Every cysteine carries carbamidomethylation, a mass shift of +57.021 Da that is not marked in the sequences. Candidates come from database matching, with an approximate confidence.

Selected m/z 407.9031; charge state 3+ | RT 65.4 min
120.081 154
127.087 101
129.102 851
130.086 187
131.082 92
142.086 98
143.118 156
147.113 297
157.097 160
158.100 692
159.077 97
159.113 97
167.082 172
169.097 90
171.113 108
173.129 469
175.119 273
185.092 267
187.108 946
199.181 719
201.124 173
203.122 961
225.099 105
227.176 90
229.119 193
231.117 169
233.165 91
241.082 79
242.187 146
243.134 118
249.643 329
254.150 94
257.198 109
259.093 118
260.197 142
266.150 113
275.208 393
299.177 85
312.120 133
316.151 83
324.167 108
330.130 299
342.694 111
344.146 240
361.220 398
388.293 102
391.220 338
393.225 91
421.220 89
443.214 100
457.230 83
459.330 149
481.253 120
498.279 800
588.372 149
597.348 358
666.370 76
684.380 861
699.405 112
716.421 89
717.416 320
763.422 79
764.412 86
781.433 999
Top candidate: LIDVPSVHSVR
Confidence: secure
Other candidates: none found
Modified residues: none
Formula: C54H92N16O16
Monoisotopic mass: 1220.6877 Da
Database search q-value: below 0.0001
Protein: RelA/SpoT domain protein (HMPREF0397_1601, D5REG6)
Taxon: Fusobacterium nucleatum
Order not shown by the fragments: D3-V4, S9-V10
Labelled peaks: 175.119 = y1, 361.220 = y3, 498.279 = y4, 249.643 = y4++, 597.348 = y5, 299.177 = y5++, 684.380 = y6, 342.694 = y6++, 781.433 = y7, 391.220 = y7++, 227.176 = b2, 481.253 = y4-NH3, 666.370 = y6-H2O, 763.422 = y7-H2O, 764.412 = y7-NH3, 199.181 = a2, 324.167 = internal SVH, 421.220 = internal PSVH
Likely co-fragmented peptide: MVASIEEAIKK (3+), giving 147.113 = y1, 231.117 = b2, 275.208 = y2, 388.293 = y3, 459.330 = y4, 588.372 = y5, 717.416 = y6

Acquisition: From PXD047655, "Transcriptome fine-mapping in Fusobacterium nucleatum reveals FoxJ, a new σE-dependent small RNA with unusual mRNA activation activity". Species: Fusobacterium nucleatum subsp. nucleatum ATCC 23726. The sample: strain: ATCC 23726; material: cells; genome: NZ_CP028109.1. The digesting enzyme was trypsin. Setup: Orbitrap Fusion, HCD.